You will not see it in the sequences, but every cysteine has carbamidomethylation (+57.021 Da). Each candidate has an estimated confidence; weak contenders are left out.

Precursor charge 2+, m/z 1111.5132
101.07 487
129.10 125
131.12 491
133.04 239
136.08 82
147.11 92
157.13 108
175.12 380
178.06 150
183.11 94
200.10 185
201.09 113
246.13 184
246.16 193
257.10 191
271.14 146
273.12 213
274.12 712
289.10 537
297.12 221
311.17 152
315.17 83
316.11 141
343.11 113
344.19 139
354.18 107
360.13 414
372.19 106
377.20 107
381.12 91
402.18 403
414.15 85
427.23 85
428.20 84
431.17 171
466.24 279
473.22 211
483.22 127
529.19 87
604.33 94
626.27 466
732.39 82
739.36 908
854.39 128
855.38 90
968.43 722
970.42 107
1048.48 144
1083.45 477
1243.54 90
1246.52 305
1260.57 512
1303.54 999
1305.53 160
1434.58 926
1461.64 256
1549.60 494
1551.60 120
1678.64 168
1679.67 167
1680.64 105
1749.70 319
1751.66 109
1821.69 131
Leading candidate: SAGGVEFLSNPDSNDQNLTEK
Probability correct: 90%
Mods: none | Calculated monoisotopic mass: 2221.0135 Da | Error: -0.7 ppm | Bond coverage: 9 of 20 | Neutral mass: 2221.012 Da | Stretches of unproven order: S1-G4, E6-L8, S9-N10, P11-D12, S13-D15, N17-L18, T19-E20
Annotated peaks:
1260.57: y11
101.07: imm(Q)
1461.64: y13
273.12: b4
1048.48: y9
344.19: a5
483.22: b6-H2O
129.10: y1-H2O
354.18: b5-H2O
377.20: y3
372.19: b5
604.33: y5
147.11: y1
1243.54: b13-H2O
732.39: y6
Likely interfering peptide: LCQAAEDMGYDNDICGYAR, charge 2, m/z 1111.45; its peaks: y1 175.12, y2 246.16, b2 274.12, b3 402.18, b4 473.22, y5 626.27, y6 739.36, y8 968.43, y9 1083.45, y11 1303.54, y12 1434.58, y13 1549.60, y14 1678.64

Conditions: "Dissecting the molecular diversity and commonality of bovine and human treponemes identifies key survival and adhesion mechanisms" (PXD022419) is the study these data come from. Peptides were produced with trypsin as the protease. Spectrometer: Q Exactive.